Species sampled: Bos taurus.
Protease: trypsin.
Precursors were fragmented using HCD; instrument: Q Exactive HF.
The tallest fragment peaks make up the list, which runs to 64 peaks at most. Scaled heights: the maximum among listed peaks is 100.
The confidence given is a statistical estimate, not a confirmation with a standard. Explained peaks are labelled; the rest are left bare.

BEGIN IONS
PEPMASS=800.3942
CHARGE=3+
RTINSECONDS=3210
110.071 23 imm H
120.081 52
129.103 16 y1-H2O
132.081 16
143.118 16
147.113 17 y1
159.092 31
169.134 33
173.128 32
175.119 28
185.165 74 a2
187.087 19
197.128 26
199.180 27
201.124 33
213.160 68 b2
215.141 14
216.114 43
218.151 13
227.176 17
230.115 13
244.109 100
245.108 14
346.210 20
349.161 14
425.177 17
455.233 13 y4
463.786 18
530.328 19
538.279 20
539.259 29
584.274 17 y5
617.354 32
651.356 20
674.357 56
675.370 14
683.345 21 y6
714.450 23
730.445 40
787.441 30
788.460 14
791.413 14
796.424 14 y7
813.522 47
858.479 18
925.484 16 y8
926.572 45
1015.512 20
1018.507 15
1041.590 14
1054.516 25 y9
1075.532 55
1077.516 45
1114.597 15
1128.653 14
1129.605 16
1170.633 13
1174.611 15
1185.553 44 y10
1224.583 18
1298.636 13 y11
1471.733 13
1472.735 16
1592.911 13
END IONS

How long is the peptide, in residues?
Its length is 21 residues.

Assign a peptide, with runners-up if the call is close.
1) VLVTVEEDDTIMEELVENHGK (confident)
Probable second peptide in the scan: GWVNPNHPVLLEDPVLSAIAQK, 3+, precursor 799.77. Ions: 244.11 b2 | 346.21 y3 | 530.33 y5 | 730.45 y7 | 1041.59 y10 | 1170.63 y11 | 1471.73 b13 | 1592.91 y15